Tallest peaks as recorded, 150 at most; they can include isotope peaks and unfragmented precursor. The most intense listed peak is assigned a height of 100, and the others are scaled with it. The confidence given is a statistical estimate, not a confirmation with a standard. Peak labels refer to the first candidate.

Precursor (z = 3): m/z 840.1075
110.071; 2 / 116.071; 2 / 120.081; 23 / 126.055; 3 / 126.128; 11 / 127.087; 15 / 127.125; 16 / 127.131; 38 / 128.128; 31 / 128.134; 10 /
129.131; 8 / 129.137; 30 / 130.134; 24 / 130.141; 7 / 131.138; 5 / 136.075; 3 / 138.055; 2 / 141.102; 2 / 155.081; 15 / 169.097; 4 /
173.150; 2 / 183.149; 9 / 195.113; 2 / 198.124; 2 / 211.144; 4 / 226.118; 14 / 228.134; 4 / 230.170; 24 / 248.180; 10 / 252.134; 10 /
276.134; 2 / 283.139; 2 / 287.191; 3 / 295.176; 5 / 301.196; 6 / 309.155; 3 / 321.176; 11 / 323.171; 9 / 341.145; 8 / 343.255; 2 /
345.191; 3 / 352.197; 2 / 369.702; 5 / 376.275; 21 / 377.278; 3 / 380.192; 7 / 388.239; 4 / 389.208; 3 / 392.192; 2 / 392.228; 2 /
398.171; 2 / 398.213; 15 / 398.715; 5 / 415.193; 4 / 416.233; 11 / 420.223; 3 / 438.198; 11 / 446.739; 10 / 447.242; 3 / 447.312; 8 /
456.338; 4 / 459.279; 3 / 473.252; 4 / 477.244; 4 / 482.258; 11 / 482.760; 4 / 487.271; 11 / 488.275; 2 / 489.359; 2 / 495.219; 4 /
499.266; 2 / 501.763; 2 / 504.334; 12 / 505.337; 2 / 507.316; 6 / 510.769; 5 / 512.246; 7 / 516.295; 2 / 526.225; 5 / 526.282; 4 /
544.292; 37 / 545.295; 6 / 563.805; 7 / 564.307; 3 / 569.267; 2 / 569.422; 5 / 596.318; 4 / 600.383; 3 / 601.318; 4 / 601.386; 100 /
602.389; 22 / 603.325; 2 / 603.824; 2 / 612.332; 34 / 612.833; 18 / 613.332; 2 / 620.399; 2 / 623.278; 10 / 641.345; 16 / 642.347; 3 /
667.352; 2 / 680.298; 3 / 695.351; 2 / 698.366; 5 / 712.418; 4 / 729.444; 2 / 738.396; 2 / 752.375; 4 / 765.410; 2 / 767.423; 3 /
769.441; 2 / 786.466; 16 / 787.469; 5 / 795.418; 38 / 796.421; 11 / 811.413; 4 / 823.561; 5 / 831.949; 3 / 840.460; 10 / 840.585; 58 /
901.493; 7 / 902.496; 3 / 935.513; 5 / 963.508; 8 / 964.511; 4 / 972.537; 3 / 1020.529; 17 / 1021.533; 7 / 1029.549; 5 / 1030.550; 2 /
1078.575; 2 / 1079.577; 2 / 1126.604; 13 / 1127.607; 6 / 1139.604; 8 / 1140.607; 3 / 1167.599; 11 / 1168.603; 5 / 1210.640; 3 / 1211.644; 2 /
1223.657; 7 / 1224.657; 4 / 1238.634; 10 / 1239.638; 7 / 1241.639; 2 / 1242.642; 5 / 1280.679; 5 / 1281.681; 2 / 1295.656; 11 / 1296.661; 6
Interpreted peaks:
y1: 376.275
y2: 447.312
y3: 504.334
y4: 601.386
y4++: 301.196
y5: 729.444
y6: 786.466
y7: 901.493
y8: 972.537
y9: 1029.549
y10: 1126.604
y10++: 563.805
y11: 1223.657
y11++: 612.332
y12: 1280.679
b1: 287.191
b2: 416.233
b3: 487.271
b4: 544.292
b5: 641.345
b6: 738.396
b7: 795.418
b9: 963.508
b10: 1020.529
b11: 1167.599
b12: 1238.634
b13: 1295.656
y5-NH3: 712.418
y6-NH3: 769.441
y11-H2O++: 603.325
y11-NH3++: 603.824
y13-H2O++: 667.352
b4-H2O: 526.282
a2: 388.239
a3: 459.279
a4: 516.295
a7: 767.423
a9: 935.513
a11: 1139.604
a12: 1210.640
internal GP-CO: 127.087
internal PA-CO: 141.102
internal GP: 155.081
internal PA: 169.097
internal PP: 195.113
internal QP-CO: 198.124
internal QP: 226.118
internal GPP: 252.134
internal AGF: 276.134
internal GQP: 283.139
internal GPPG: 309.155
internal AGPP: 323.171
internal PGAD: 341.145
internal PGPAG: 380.192
internal PPGPA: 420.223
internal PPGAD: 438.198
internal PPGPAG: 477.244
internal PPGADG: 495.219
internal PGADGQ: 526.225
imm. F: 120.081
intact tag: 230.170
tag reporter: 126.128
tag reporter: 127.125
tag reporter: 127.131
tag reporter: 128.128
tag reporter: 128.134
tag reporter: 129.131
tag reporter: 129.137
tag reporter: 130.134
tag reporter: 130.141
tag reporter: 131.138
y1 isotope: 377.278
b3 isotope: 488.275
y3 isotope: 505.337
b4 isotope: 545.295
y10++ isotope: 564.307
y4 isotope: 602.389
y11++ isotope: 612.833
y11++ 2nd isotope: 613.332
b5 isotope: 642.347
y6 isotope: 787.469
b7 isotope: 796.421
y7 isotope: 902.496
b9 isotope: 964.511
b10 isotope: 1021.533
y9 isotope: 1030.550
y10 isotope: 1127.607
a11 isotope: 1140.607
b11 isotope: 1168.603
a12 isotope: 1211.644
y11 isotope: 1224.657
b12 isotope: 1239.638
y12 isotope: 1281.681
b13 isotope: 1296.661
Candidate sequences:
1. [+229.1629]-GEAGPPGPAGFAGPPGADGQPGAK[+229.1629], probability 99%
Mods: a TMT 6/10/11-plex tag on the N-terminus and a TMT 6/10/11-plex tag on K24
Monoisotopic mass: 2517.3018 Da
Precursor error: -0.4 ppm
Share of listed intensity explained: 76%
Order not shown by the fragments: P8-A9

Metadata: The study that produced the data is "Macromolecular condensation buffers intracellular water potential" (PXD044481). In terms of species, the sample is from Mus musculus. Experimental condition: material: primary lung fibroblasts; tmt channels: control, hypoosmotic, hyperosmotic, low temperature, high temperature (duplicates) mixed in one run. Proteolysis was carried out with trypsin. Instrument: Q Exactive (fragmentation by HCD).